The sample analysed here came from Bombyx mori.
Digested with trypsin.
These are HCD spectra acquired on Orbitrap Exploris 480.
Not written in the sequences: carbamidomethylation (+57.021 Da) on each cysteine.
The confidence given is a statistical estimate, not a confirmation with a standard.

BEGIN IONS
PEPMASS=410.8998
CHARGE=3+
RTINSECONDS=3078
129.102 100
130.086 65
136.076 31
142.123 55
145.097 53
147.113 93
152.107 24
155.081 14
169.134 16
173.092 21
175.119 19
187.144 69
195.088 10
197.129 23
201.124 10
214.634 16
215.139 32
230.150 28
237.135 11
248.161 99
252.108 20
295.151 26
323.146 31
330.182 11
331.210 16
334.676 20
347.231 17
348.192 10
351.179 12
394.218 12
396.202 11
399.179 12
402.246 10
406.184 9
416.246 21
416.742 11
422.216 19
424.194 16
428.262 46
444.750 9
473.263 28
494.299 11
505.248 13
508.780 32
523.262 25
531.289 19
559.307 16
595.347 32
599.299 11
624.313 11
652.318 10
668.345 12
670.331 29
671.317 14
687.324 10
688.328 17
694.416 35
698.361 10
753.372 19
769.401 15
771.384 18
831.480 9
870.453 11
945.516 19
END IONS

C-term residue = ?
That is lysine (K).

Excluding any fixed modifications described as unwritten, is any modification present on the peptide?
No modifications to list.

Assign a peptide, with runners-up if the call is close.
LTAGGHVTFVTK - very high, 99%

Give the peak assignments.
129.102: y_1-H2O; 130.086: y_1-NH3; 145.097: internal TA-CO; 147.113: y_1; 155.081: internal TA-H2O; 173.092: internal TA; 187.144: a_2; 195.088: internal GH; 197.129: b_2-H2O; 201.124: internal VT; 215.139: b_2; 230.150: y_2-H2O; 237.135: internal HV; 248.161: y_2; 252.108: internal GGH; 323.146: internal AGGH; 330.182: internal VTF-H2O; 347.231: y_3; 348.192: internal VTF; 351.179: internal GGHV; 416.246: y_7(2+); 444.750: y_8(2+); 473.263: y_9(2+); 494.299: y_4; 508.780: y_10(2+); 559.307: y_11(2+); 595.347: y_5; 694.416: y_6; 831.480: y_7; 945.516: y_9

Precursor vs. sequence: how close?
Taking 410.8996 as the calculated m/z, the error equals +0.6 ppm.

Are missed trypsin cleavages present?
None were missed.

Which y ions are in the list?
y1, y2, y3, y4, y5, y6, y7, y8, y9, y10 and y11.